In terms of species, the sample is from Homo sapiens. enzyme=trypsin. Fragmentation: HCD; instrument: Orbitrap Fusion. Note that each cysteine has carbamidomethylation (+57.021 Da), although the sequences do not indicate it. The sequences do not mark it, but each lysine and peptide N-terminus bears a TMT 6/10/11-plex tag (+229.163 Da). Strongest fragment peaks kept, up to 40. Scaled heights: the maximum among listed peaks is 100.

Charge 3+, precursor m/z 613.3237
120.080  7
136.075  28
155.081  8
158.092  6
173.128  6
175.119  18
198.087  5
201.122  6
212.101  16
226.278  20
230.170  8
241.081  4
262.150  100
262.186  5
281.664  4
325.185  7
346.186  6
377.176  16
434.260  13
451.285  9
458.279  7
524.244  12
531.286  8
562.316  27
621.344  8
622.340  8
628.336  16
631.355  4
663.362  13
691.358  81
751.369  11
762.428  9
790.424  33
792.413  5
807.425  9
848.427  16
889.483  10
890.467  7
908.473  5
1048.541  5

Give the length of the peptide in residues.
14 residues.

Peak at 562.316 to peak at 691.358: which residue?
Gap 129.042: glutamate (E), residue mass 129.043.

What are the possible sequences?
{"GFQEVVTPNIFN[Deamidated]SR": 0.99}

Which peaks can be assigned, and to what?
Imm-F (120.080), y1-NH3 (158.092), internal-VT-CO (173.128), y1 (175.119), internal-VT (201.122), internal-PN (212.101), tag ion (230.170), y2 (262.150), internal-PNI (325.185), y3 (377.176), b2 (434.260), y4 (524.244), b3 (562.316), a4 (663.362), b4 (691.358), y6 (751.369), a5 (762.428), b5 (790.424), y7 (848.427), y9 (1048.541)

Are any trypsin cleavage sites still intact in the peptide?
None present.